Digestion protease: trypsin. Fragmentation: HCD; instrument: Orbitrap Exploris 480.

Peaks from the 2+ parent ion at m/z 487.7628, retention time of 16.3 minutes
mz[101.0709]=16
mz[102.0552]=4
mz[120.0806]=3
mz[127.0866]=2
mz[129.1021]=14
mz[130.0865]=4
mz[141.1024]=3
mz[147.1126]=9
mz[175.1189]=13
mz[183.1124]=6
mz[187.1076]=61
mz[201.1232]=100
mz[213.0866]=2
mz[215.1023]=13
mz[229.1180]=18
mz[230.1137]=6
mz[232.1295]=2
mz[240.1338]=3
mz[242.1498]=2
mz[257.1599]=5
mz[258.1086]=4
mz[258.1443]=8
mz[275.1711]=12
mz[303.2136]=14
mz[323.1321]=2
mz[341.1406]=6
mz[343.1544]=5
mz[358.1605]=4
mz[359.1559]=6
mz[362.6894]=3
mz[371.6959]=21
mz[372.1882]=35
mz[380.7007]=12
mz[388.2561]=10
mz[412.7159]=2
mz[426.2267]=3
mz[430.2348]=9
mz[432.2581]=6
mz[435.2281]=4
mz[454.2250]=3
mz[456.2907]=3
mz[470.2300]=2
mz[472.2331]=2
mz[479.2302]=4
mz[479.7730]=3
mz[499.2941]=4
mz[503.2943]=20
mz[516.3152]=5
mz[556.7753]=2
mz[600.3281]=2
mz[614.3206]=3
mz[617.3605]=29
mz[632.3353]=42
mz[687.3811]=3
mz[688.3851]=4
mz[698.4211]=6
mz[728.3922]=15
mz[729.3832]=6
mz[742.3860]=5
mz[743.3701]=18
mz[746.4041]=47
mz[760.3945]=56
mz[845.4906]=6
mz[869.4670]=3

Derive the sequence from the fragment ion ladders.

The neutral mass of the precursor (m/z 487.7628, 2+) is 973.511 Da.

y fragments, read from the C-terminus, starting with one water and one proton (19.018):
y1 147.1126: +128.0948 = K
y2 275.1711: +128.0585 = Q
y3 388.2561: +113.0850 = L/I
y4 516.3152: +128.0591 = Q
y5 617.3605: +101.0453 = T
y6 746.4041: +129.0436 = E
The gap from the last y ion to the whole peptide (MH+) is 228.11, which corresponds to maybe D + L/I, or E + V; order not shown

Stepping through the b ions from the N-terminus, beginning from a proton (1.007):
b2 229.1180: +228.1107 = maybe D + L/I, or E + V, or M + P; order not shown
b3 358.1605: +129.0425 = E

The steps fix [228.1107]ETQLQK, where a mass stands for residues that they leave open. Mass does not tell L from I, so L stands for either.

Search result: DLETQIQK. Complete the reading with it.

The gap of 228.1107 is DL, calculated 228.111.
Peptide mass: 973.508 Da (calculated).

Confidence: high
Peak identities: 201.1232 a2, 746.4041 y6, 617.3605 y5, 229.1180 b2, 101.0709 immonium Q, 728.3922 y6-H2O, 129.1021 y1-H2O, 275.1711 y2, 388.2561 y3, 147.1126 y1, 258.1443 y2-NH3, 729.3832 y6-NH3, 359.1559 int. ETQ, 516.3152 y4, 257.1599 y2-H2O, 102.0552 immonium E, 358.1605 b3, 130.0865 y1-NH3